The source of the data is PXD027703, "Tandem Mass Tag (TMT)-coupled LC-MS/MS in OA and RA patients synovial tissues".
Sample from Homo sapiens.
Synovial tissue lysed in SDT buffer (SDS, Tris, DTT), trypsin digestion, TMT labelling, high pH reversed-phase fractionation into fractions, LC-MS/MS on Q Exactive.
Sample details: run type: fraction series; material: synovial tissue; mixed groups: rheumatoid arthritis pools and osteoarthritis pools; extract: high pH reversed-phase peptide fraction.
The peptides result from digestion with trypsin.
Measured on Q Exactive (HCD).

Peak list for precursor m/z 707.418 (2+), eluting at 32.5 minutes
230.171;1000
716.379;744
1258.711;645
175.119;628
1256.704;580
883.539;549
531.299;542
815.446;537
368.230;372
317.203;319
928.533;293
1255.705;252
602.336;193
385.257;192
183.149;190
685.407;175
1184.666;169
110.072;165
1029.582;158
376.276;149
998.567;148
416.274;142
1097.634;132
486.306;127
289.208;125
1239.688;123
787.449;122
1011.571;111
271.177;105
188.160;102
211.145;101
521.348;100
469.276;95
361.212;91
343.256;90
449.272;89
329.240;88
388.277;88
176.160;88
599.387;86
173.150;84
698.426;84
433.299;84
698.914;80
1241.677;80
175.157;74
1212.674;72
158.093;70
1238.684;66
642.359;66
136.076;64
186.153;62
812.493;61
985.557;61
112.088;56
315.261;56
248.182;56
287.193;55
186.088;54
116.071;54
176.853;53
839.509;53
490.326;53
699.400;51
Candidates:
1. [TMT6plex]-SVDANVLTPIR, 99%
Modifications: a TMT 6/10/11-plex tag on the N-terminus; Molecular formula: C59[13C]4H109N16[15N]O19; Theoretical neutral mass: 1412.8190 Da; Intensity explained: 63%; Bond coverage: 9 of 10; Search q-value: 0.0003; Precursor neutral mass: 1412.821 Da
Peak labels: 112.088 imm(R-NH3), 158.093 y1-NH3, 175.119 y1, 183.149 int. PI-CO, 186.088 int. AN, 211.145 int. PI, 230.171 intact tag, 271.177 y2-NH3, 289.208 a1, 317.203 b1, 368.230 y3-NH3, 385.257 y3, 388.277 a2, 416.274 b2, 469.276 y4-NH3, 486.306 y4, 531.299 b3, 599.387 y5, 602.336 b4, 716.379 b5, 787.449 a6, 815.446 b6, 883.539 y8, 928.533 b7, 998.567 y9, 1011.571 b8-H2O, 1029.582 b8, 1097.634 y10